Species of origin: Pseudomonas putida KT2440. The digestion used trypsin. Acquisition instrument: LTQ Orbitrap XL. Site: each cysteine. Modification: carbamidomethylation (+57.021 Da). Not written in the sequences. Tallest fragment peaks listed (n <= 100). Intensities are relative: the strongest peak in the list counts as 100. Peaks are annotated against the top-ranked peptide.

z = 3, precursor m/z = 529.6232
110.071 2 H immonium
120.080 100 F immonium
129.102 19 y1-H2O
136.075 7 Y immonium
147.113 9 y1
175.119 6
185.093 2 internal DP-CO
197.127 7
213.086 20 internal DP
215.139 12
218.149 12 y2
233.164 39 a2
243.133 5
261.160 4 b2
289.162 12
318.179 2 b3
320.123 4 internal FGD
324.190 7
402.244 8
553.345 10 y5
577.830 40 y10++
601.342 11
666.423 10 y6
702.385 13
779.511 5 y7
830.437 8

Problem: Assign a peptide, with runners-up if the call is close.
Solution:
1. LFGDPDYLLHVVAK: 99%

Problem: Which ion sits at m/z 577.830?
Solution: The signal at m/z 577.830 is annotated y10++: the last 10 residues (PDYLLHVVAK), charge 2+.

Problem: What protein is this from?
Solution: Leucine-responsive regulatory protein (PP_3654, Q88GR4), residues 98 to 111.